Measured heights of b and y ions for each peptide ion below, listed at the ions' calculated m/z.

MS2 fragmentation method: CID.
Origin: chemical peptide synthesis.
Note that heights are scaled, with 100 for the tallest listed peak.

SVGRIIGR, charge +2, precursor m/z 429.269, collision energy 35
175.119   40 (y1); 187.108   37 (b2); 229.658   1 (y4++); 232.140   36 (y2)
244.129   5 (b3); 257.161   1 (b5++); 307.708   10 (y5++); 313.703   2 (b6++)
336.219   25 (y6++); 342.214   2 (b7++); 345.224   46 (y3); 385.753   16 (y7++)
400.230   50 (b4); 458.309   100 (y4); 513.314   18 (b5); 614.410   2 (y5)
626.398   59 (b6); 671.431   9 (y6); 683.420   75 (b7)

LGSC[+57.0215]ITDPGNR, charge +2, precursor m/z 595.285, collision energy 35
171.113   1 (b2); 175.119   1 (y1); 258.145   2 (b3); 289.162   1 (y2)
330.159   1 (y6++); 346.183   2 (y3); 418.175   7 (b4); 443.236   100 (y4)
466.716   4 (y8++); 510.232   10 (y9++); 531.260   16 (b5); 538.743   2 (y10++)
558.263   21 (y5); 632.307   6 (b6); 659.311   48 (y6); 747.334   58 (b7)
772.395   17 (y7); 844.387   1 (b8); 901.408   1 (b9); 932.425   4 (y8)
1015.451   1 (b10); 1019.457   2 (y9); 1076.479   1 (y10)

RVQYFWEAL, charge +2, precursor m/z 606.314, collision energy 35
203.139   6 (y2); 256.177   1 (b2); 274.153   1 (b4++); 332.182   4 (y3)
384.235   5 (b3); 440.727   3 (b6++); 505.248   28 (b7++); 518.261   11 (y4)
540.767   100 (b8++); 547.299   5 (b4); 665.329   3 (y5); 694.367   14 (b5)
828.393   3 (y6); 880.446   14 (b6); 956.451   1 (y7); 1009.489   20 (b7)
1080.526   8 (b8)

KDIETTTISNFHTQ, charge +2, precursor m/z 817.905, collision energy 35
244.129   4 (b2); 248.124   4 (y2); 357.213   7 (b3); 385.183   13 (y3)
395.203   1 (b7++); 474.233   1 (y8++); 486.256   15 (b4); 495.261   1 (b9++)
532.251   9 (y4); 552.283   1 (b10++); 575.280   1 (y10++); 587.304   16 (b5)
625.817   2 (b11++); 646.294   15 (y5); 688.351   17 (b6); 694.346   44 (b12++)
696.344   3 (y12++); 733.326   87 (y6); 744.870   100 (b13++); 753.857   10 (y13++)
789.399   19 (b7); 846.410   27 (y7); 902.483   68 (b8); 947.458   32 (y8)
989.515   12 (b9); 1048.506   31 (y9); 1103.558   11 (b10); 1149.553   39 (y10)
1250.626   31 (b11); 1278.596   14 (y11); 1387.685   15 (b12); 1391.680   10 (y12)
1488.733   7 (b13); 1506.707   14 (y13)

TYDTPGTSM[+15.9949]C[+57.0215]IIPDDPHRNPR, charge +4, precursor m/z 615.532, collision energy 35
175.119   2 (y1); 181.443   1 (y4+++); 193.611   1 (y3++); 227.130   3 (y5+++)
259.481   2 (y6+++); 265.118   17 (b2); 272.172   2 (y2); 297.823   2 (y7+++)
336.165   2 (y8+++); 340.191   3 (y5++); 368.516   6 (y9+++); 380.145   8 (b3)
386.215   3 (y3); 388.717   24 (y6++); 406.211   7 (y10+++); 446.231   18 (y7++)
481.193   38 (b4); 497.249   11 (y12+++); 503.744   6 (y8++); 542.316   7 (y4)
546.261   29 (y13+++); 552.271   81 (y9++); 575.272   46 (y14+++); 578.246   7 (b5)
608.813   37 (y10++); 608.954   37 (y15+++); 635.267   2 (b6); 660.312   100 (y17+++)
665.355   33 (y11++); 691.972   3 (b18+++); 729.986   4 (b19+++); 736.315   14 (b7)
745.370   50 (y12++); 762.337   4 (b20+++); 776.427   5 (y6); 786.692   8 (y20+++)
818.888   12 (y13++); 823.347   5 (b8); 862.404   3 (y14++); 891.454   1 (y7)
912.928   1 (y15++); 941.438   1 (y16++); 959.403   2 (b17++); 970.382   5 (b9)
989.965   2 (y17++); 1006.481   1 (y8); 1040.489   1 (y18++); 1094.475   1 (b19++)
1098.002   1 (y19++); 1103.534   1 (y9); 1130.413   2 (b10); 1243.497   4 (b11)
1356.581   1 (b12)

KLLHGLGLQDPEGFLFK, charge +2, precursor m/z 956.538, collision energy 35
294.181   3 (y2); 355.270   2 (b3); 407.265   5 (y3); 492.329   7 (b4)
538.317   1 (b10++); 549.351   2 (b5); 554.334   2 (y4); 597.314   5 (y10++)
611.355   11 (y5); 651.364   3 (b12++); 662.435   7 (b6); 679.875   2 (b13++)
719.456   4 (b7); 740.398   4 (y6); 753.409   8 (b14++); 779.407   17 (y14++)
809.951   14 (b15++); 832.540   9 (b8); 835.949   8 (y15++); 837.451   100 (y7)
883.485   32 (b16++); 892.491   38 (y16++); 960.599   2 (b9); 1075.626   80 (b10)
1080.536   4 (y9); 1172.679   2 (b11); 1193.620   6 (y10); 1250.642   15 (y11)
1301.721   6 (b12); 1358.743   2 (b13); 1363.726   5 (y12); 1420.747   13 (y13)
1505.811   7 (b14); 1557.806   5 (y14); 1618.895   7 (b15); 1670.890   2 (y15)
1765.964   1 (b16)

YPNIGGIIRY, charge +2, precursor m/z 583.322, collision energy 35
182.081   1 (y1); 261.123   9 (b2); 338.182   6 (y2); 375.166   12 (b3)
396.242   1 (y7++); 451.266   8 (y3); 453.264   2 (y8++); 488.250   22 (b4)
492.785   23 (b9++); 501.790   74 (y9++); 545.272   3 (b5); 564.350   3 (y4)
602.293   1 (b6); 621.372   15 (y5); 678.393   100 (y6); 715.377   2 (b7)
791.477   17 (y7); 828.461   2 (b8); 905.520   25 (y8); 984.562   1 (b9)
1002.573   3 (y9)

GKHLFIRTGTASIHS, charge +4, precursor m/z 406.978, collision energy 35
122.058   1 (y2++); 146.094   1 (b4+++); 162.095   3 (b3++); 178.600   1 (y3++)
186.124   9 (b2); 195.117   1 (b5+++); 218.637   8 (b4++); 222.116   6 (y4++)
232.811   11 (b6+++); 243.109   16 (y2); 257.635   6 (y5++); 284.845   3 (b7+++)
292.171   19 (b5++); 318.527   2 (b8+++); 323.183   46 (b3); 337.535   4 (b9+++)
348.193   3 (y10+++); 348.713   3 (b6++); 356.193   31 (y3); 371.217   38 (b10+++)
387.193   10 (y8++); 394.896   24 (b11+++); 397.216   1 (y11+++); 423.907   15 (b12+++)
434.910   6 (y12+++); 436.267   9 (b4); 443.225   45 (y4); 461.602   2 (b13+++)
465.244   13 (y9++); 477.288   2 (b8++); 480.597   13 (y13+++); 505.798   15 (b9++)
507.288   34 (b14+++); 514.262   20 (y5); 521.786   78 (y10++); 523.295   11 (y14+++)
556.322   45 (b10++); 583.335   22 (b5); 591.841   20 (b11++); 595.320   62 (y11++)
615.310   1 (y6); 635.357   100 (b12++); 651.862   4 (y12++); 672.331   2 (y7)
691.899   17 (b13++); 696.419   1 (b6); 720.391   1 (y13++); 760.428   1 (b14++)
773.379   1 (y8); 929.480   1 (y9); 1042.564   1 (y10)

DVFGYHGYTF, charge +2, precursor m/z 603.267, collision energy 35
215.103   11 (b2); 267.134   41 (y2); 360.161   1 (b6++); 362.171   5 (b3)
394.174   1 (y6++); 419.193   4 (b4); 430.197   2 (y3); 487.219   10 (y4)
496.219   100 (y8++); 520.727   40 (b9++); 545.753   5 (y9++); 582.256   12 (b5)
624.278   3 (y5); 719.315   3 (b6); 776.336   1 (b7); 787.341   5 (y6)
844.362   26 (y7); 939.400   70 (b8); 991.431   47 (y8); 1040.447   40 (b9)
1090.499   1 (y9)

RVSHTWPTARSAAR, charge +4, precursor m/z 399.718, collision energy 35
159.100   5 (y3++); 172.108   1 (b3++); 175.119   5 (y1); 187.447   1 (y5+++)
194.443   1 (b5+++); 211.126   1 (y6+++); 240.638   6 (b4++); 246.156   1 (y2)
256.177   1 (b2); 256.470   1 (b6+++); 277.159   7 (y8+++); 280.667   1 (y5++)
291.161   8 (b5++); 316.185   2 (y6++); 317.193   2 (y3); 339.186   2 (y9+++)
343.209   3 (b3); 366.709   7 (y7++); 372.868   7 (y10+++); 384.201   26 (b6++)
398.216   1 (b10+++); 404.225   2 (y4); 415.236   100 (y8++); 427.227   2 (b11+++)
432.727   1 (b7++); 474.585   5 (b13+++); 480.268   14 (b4); 480.588   14 (y13+++)
483.251   1 (b8++); 508.275   1 (y9++); 558.799   13 (y10++); 581.315   4 (b5)
596.820   1 (b10++); 627.329   1 (y11++); 631.363   1 (y6); 640.336   1 (b11++)
711.373   1 (b13++); 720.379   1 (y13++); 732.411   1 (y7); 767.395   1 (b6)
829.464   1 (y8)